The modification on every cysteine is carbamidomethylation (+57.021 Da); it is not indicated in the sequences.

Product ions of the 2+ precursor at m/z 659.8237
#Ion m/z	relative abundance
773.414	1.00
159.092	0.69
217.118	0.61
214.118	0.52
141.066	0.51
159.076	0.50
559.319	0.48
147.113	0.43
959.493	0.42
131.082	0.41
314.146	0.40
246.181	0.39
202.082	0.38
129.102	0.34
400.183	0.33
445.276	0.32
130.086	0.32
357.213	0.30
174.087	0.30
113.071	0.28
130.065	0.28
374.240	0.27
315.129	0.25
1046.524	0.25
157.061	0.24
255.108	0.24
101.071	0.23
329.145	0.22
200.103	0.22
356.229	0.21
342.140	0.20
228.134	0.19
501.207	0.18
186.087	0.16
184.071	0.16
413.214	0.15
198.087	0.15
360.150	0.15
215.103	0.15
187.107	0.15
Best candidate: GTNSWDVNAQVK
Match confidence: very strong, 99%
Mass error: +1.2 ppm | Bond coverage: 9 of 11 | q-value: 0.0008 | Stretches of unproven order: G1-T2, D6-V7
Labelled peaks:
147.11	y1
246.18	y2
374.24	y3
445.28	y4
559.32	y5
773.41	y7
959.49	y8
1046.52	y9
159.08	b2
360.15	b4
129.10	y1-H2O
130.09	y1-NH3
356.23	y3-H2O
357.21	y3-NH3
141.07	b2-H2O
255.11	b3-H2O
342.14	b4-H2O
131.08	a2
174.09	int(NS-CO)
184.07	int(NS-H2O)
186.09	int(NA)
187.11	int(DV-CO)
200.10	int(AQ)
202.08	int(NS)
214.12	int(VN)
215.10	int(DV)
228.13	int(QV)
314.15	int(NAQ)
329.15	int(DVN)
400.18	int(DVNA)
413.21	int(VNAQ)
101.07	immonium Q
159.09	immonium W

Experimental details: The sample is from Synechococcus elongatus PCC 7942 = FACHB-805. Cleaved with trypsin. Tandem mass spectra were obtained on Q Exactive.